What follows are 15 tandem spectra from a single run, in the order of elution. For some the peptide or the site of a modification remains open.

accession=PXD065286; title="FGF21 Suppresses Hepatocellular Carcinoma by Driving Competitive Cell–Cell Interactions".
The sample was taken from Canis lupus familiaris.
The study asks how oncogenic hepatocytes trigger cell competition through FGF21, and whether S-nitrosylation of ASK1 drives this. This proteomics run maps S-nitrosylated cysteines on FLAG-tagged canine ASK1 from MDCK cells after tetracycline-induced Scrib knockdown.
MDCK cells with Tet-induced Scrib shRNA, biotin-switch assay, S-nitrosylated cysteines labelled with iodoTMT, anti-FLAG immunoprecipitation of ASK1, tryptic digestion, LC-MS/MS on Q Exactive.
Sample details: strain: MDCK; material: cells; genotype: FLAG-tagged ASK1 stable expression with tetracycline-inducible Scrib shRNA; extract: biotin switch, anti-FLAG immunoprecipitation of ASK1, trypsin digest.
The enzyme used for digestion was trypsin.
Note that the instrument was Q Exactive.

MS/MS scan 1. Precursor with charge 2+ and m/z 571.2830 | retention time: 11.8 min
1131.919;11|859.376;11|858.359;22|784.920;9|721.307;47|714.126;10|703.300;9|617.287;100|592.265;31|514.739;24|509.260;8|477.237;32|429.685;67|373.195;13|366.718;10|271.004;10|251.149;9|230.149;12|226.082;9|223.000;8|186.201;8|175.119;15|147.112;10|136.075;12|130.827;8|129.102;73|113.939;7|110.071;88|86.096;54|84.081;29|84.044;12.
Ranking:
1) LGIHEDSTNR [very high]
Calculated monoisotopic mass: 1140.5523 Da
Mass error: -0.8 ppm
Backbone bonds with an ion: 6 of 9
Ion assignments:
y1	175.119
y4	477.237
y5	592.265
y6	721.307
y7	858.359
y7(2+)	429.685
y9(2+)	514.739
y6-H2O	703.300
IH internal	251.149
E-H2O immonium	84.044
L/I immonium	86.096
H immonium	110.071

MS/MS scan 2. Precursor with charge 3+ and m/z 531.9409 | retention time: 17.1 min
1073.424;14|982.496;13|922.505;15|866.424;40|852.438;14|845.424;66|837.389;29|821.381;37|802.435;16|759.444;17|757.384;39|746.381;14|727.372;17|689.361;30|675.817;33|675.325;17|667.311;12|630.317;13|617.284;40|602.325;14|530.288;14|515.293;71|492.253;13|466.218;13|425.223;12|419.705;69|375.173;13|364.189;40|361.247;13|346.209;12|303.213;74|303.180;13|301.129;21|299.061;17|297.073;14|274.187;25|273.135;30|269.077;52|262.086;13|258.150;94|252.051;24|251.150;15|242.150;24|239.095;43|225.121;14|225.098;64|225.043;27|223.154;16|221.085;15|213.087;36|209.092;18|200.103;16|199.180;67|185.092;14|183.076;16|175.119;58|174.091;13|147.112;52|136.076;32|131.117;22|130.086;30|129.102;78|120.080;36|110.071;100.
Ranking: unidentified

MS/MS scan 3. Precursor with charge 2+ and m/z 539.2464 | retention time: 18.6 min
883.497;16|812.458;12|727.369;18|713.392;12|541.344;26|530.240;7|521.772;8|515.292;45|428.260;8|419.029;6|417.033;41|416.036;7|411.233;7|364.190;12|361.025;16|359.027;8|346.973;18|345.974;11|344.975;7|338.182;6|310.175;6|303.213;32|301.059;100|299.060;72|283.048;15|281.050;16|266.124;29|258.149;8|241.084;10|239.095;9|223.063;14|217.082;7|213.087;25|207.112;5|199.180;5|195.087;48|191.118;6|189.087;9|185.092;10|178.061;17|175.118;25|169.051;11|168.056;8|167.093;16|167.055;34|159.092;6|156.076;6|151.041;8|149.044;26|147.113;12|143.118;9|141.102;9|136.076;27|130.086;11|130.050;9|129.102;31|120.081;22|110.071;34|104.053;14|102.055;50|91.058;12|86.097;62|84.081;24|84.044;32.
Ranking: no peptide assigned

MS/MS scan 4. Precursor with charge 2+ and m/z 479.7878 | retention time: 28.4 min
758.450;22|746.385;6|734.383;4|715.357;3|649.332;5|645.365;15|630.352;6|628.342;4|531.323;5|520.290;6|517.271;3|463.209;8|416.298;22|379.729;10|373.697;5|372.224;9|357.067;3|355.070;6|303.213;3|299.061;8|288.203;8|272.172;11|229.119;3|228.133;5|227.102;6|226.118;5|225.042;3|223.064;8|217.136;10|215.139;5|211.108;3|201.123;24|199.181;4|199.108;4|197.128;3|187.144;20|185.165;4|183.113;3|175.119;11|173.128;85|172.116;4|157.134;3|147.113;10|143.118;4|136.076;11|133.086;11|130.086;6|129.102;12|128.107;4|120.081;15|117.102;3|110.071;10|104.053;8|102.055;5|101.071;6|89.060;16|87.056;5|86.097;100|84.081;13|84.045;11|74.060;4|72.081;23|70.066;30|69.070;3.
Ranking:
1) TVVENIRK [very low]
Ion assignments:
y1	147.113
y2	303.213
y3	416.298
y6	758.450
y6(2+)	379.729
b2	201.123
y1-H2O	129.102
y1-NH3	130.086
b2-H2O	183.113
a1	74.060
a2	173.128
VE-H2O internal	211.108
NI internal	228.133
VE internal	229.119
V immonium	72.081
E-H2O immonium	84.045
K-NH3 immonium	84.081
L/I immonium	86.097
N immonium	87.056
E immonium	102.055

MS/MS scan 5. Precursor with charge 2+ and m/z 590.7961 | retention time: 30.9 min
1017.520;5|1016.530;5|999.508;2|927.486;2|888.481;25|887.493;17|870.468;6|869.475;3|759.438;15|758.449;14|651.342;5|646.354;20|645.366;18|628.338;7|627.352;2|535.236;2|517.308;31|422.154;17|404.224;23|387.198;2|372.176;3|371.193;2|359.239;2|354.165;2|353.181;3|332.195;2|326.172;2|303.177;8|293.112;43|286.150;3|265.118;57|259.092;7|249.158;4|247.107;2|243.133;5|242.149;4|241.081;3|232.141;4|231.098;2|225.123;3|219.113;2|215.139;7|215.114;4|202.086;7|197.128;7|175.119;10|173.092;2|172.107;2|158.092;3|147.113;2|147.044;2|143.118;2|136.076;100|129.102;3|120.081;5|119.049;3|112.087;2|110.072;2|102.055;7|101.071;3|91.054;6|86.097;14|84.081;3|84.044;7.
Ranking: no confident match
Several fragments fit a peptide of similar m/z: YEELQITAGR [z=2] - y1 175.119, y2 232.141, b2 293.112, y3 303.177, y4 404.224, b3 422.154, y5 517.308, b4 535.236, y6 645.366, y7 758.449, y8 887.493

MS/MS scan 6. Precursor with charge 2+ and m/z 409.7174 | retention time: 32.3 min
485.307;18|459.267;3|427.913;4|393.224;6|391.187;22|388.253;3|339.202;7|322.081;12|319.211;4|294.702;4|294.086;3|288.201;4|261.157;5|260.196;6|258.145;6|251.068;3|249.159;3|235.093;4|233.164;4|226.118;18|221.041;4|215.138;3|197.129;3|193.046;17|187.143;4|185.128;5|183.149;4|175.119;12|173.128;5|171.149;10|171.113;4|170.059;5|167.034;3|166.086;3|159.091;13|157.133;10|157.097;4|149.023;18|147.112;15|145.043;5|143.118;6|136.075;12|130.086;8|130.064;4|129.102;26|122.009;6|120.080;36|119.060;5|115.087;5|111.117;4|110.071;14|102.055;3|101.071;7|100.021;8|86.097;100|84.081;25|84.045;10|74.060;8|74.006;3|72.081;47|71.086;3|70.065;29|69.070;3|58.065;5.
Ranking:
1) AC[+45.9877]LPQIK [moderate]
Ion assignments:
y1	147.112
y2	260.196
y3	388.253
y4	485.307
b2	221.041
y1-H2O	129.102
y1-NH3	130.086
a2	193.046
LPQ internal	339.202
P immonium	70.065
Q-NH3 immonium	84.045
K-NH3 immonium	84.081
L/I immonium	86.097
Q immonium	101.071

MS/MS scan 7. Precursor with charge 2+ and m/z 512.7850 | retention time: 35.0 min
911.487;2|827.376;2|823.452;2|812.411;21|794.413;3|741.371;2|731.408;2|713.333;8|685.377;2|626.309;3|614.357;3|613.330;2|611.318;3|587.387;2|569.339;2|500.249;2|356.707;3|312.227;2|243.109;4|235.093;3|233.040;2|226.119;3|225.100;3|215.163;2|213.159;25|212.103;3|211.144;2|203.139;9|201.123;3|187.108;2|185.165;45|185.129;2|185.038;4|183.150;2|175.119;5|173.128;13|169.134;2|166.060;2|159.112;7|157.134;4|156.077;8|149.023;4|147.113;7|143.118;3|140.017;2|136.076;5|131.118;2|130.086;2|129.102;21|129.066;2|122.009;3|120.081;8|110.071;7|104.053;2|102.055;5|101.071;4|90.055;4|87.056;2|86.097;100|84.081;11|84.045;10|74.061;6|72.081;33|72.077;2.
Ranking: no peptide assigned

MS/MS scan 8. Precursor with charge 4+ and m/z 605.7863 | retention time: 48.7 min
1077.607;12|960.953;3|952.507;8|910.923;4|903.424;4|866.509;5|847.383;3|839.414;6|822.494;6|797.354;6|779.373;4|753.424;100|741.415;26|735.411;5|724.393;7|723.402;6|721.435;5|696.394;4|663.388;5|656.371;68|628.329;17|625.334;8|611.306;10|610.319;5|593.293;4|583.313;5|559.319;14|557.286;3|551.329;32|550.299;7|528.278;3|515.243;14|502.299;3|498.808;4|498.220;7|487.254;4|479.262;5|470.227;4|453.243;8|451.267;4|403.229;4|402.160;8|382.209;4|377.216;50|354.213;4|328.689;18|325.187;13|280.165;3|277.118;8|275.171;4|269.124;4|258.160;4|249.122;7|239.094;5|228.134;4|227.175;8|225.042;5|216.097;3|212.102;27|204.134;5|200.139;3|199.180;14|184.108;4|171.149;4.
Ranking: no reliable match
Several fragments fit a peptide of similar m/z: ILSAENIPNLPPGGGLAGK [z=3] - y2 204.134, b2 227.175, y3 275.171, y6 502.299, y7 559.319, b6 628.329, y8 656.371, b7 741.415, y9 753.424, y10 866.509, b9 952.507, y12 1077.607

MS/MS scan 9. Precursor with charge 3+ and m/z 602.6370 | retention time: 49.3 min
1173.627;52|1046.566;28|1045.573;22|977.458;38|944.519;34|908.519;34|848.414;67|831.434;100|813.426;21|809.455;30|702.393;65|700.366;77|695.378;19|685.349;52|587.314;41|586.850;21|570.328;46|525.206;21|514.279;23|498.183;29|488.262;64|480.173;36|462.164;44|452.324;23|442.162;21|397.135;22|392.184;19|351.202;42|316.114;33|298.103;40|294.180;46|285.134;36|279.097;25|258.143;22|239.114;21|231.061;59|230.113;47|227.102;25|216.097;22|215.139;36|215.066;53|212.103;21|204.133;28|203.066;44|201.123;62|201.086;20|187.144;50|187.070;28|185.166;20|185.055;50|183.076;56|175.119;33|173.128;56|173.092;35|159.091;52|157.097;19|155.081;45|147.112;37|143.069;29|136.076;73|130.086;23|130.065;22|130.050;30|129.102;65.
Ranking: no peptide assigned

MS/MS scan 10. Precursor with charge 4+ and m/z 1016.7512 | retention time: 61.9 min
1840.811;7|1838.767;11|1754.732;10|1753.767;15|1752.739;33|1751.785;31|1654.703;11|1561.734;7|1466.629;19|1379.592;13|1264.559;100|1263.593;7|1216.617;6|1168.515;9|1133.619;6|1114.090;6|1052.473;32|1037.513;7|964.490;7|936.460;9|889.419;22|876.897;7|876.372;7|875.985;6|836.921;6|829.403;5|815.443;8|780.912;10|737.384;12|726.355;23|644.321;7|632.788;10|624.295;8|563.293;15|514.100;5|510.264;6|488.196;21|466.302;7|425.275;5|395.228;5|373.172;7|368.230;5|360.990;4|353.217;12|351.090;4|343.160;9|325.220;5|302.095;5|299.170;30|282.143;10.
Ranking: none found

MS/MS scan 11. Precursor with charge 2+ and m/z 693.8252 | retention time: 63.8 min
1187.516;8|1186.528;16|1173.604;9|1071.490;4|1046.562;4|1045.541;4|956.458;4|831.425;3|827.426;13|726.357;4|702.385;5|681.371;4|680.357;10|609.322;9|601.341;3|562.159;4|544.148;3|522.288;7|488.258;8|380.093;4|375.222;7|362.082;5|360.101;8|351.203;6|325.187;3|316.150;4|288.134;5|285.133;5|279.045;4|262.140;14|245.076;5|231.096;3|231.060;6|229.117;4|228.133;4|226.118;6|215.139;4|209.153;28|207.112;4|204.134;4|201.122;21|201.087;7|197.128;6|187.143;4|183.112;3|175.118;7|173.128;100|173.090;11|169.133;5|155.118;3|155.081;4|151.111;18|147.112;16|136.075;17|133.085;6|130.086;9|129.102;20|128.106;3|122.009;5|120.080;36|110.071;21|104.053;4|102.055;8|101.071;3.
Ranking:
1) TVDMESTEVFTK [very low]
Ion assignments:
y1	147.112
y9	1071.490
y10	1186.528
b2	201.122
b3	316.150
y1-H2O	129.102
y1-NH3	130.086
b2-H2O	183.112
a2	173.128
E immonium	102.055
M immonium	104.053
F immonium	120.080

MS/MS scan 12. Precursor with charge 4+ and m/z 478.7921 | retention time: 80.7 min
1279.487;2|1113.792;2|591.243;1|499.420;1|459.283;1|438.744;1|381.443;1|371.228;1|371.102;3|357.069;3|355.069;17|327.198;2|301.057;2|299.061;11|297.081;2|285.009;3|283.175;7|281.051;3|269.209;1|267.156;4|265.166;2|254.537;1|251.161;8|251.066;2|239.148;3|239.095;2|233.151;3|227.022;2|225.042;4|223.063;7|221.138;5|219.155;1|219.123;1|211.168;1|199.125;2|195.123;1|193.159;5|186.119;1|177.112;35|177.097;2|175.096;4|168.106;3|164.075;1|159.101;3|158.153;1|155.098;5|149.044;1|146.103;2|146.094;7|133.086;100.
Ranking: unidentified

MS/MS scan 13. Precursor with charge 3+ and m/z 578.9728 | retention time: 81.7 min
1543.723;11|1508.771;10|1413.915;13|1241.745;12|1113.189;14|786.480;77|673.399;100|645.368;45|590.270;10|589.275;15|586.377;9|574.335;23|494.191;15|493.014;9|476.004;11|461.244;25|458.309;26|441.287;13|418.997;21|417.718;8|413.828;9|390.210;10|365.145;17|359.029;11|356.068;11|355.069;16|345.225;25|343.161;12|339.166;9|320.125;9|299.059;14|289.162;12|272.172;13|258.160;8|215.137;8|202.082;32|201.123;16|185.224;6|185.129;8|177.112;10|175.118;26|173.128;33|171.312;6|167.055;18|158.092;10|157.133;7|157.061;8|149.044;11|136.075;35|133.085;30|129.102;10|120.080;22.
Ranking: no peptide assigned

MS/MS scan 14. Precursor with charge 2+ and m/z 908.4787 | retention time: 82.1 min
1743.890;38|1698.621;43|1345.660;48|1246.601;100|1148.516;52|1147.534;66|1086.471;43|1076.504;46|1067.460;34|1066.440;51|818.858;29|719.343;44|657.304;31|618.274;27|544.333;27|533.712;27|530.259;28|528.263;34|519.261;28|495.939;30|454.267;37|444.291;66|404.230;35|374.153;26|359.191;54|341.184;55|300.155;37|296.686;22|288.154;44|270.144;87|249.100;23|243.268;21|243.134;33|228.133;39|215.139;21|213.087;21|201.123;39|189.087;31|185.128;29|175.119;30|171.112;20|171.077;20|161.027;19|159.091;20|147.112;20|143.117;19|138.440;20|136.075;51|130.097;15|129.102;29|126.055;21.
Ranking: unidentified

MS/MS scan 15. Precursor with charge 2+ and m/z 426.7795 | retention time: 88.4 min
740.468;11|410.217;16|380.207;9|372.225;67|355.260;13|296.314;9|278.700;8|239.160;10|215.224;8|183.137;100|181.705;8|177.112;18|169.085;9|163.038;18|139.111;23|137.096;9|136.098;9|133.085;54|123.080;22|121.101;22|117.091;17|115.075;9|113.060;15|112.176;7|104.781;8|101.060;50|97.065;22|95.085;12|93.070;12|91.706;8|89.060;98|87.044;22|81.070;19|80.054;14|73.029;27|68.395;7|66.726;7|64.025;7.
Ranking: unidentified